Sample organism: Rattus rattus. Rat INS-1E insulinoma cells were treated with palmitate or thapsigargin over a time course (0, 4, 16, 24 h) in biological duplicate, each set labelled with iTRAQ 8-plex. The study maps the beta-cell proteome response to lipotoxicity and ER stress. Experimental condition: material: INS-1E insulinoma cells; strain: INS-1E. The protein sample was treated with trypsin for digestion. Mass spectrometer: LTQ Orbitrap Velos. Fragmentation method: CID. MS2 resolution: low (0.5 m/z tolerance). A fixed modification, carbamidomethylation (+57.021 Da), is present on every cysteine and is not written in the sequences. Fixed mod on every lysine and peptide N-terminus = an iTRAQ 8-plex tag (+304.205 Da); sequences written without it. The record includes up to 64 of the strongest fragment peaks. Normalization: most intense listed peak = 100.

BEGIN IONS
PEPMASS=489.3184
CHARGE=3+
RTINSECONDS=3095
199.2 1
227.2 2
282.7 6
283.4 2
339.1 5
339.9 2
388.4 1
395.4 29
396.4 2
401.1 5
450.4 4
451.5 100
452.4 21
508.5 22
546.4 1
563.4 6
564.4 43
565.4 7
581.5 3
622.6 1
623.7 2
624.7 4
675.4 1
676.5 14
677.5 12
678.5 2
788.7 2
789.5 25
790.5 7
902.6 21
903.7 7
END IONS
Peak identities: 451.5 = y1 | 564.4 = y2 | 395.4 = b4++ | 789.5 = b4 | 902.6 = b5 | 676.5 = b3 | 565.4 = y2 isotope | 563.4 = b2
Hits:
1) EEILLIK - probable, 95%
Elemental formula: C54[13C]14H120N14[15N]2O18 | Share of listed intensity explained: 68% | Bond coverage: 5 of 6 | Observed mass: 1464.933 Da